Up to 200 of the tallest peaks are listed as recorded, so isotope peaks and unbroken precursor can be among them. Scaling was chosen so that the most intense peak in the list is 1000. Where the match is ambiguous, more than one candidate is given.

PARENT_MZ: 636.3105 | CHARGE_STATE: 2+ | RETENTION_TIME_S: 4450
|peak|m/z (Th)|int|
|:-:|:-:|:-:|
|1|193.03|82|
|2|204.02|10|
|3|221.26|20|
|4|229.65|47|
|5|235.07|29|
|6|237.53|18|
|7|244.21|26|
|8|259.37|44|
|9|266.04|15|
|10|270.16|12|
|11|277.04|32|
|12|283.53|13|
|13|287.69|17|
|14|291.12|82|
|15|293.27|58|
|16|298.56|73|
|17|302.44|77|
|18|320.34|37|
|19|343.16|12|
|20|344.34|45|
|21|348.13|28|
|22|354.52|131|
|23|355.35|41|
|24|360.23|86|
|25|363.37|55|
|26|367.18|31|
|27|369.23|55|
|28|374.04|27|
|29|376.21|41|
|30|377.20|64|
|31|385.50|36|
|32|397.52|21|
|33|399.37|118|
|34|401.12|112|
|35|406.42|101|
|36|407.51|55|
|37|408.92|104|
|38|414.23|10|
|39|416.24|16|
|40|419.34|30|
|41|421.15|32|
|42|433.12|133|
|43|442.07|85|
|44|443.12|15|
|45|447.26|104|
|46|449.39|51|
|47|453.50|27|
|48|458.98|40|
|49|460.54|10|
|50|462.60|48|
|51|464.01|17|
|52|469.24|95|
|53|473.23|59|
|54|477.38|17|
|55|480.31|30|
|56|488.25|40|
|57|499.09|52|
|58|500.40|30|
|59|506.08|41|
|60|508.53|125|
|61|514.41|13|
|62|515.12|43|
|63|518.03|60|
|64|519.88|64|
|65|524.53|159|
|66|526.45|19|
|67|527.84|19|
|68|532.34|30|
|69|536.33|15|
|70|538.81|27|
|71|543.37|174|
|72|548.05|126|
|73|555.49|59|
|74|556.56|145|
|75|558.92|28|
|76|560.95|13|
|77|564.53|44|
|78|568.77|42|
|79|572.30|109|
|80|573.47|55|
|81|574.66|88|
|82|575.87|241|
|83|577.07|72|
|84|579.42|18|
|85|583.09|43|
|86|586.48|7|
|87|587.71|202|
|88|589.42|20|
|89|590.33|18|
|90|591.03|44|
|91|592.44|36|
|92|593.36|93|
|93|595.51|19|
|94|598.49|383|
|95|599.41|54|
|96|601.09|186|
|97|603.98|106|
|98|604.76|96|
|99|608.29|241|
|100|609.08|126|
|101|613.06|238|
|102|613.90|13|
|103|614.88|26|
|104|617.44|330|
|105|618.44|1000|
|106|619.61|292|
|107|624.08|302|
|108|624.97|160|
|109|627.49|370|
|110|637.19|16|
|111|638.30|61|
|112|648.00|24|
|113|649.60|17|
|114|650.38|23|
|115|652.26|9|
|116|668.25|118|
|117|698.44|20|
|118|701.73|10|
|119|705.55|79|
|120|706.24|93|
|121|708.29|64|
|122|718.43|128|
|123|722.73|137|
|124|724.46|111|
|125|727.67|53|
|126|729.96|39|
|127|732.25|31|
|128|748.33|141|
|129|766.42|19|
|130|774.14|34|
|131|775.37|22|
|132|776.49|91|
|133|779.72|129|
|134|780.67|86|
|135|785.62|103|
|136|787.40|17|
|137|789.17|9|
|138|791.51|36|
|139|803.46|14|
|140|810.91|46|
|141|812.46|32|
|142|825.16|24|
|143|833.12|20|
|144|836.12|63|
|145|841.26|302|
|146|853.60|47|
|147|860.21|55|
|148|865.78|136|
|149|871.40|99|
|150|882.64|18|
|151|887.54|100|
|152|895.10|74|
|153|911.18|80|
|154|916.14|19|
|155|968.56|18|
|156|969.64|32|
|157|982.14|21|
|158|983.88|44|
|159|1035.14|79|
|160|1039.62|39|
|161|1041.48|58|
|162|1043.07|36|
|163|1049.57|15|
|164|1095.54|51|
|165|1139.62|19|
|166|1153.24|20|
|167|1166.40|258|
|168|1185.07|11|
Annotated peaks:
377.20  y4
724.46  y7 +SLF
871.40  y8 +F
1041.48  y10 +GL
401.12  b4
548.05  b5 +F
748.33  b7 +SL
1095.54  b10 +FSL
1166.40  b11 +A
706.24  y7-18
627.49  precursor-18^2
Peptide matches:
#1 DN(deam)GLFSLFSLAS: 90%
Chemical formula: C58H86N12O20; Calculated monoisotopic mass: 1270.6081 Da; Matched intensity: 12%; Cleavages seen: 7 of 11; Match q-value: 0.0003; Measured neutral mass: 1270.606 Da

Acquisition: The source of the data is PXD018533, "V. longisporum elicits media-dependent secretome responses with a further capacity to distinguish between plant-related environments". Sample source (organism): Verticillium longisporum. Conditions of this sample: strain: Vl43; material: culture supernatant (exoproteome); medium: simulated xylem medium; time: 4 days in test medium after 4 days pre-culture. The protease here was trypsin. Fragmentation was carried out by CID, with LTQ Orbitrap Velos as the instrument. Fragment tolerance: 0.5 m/z.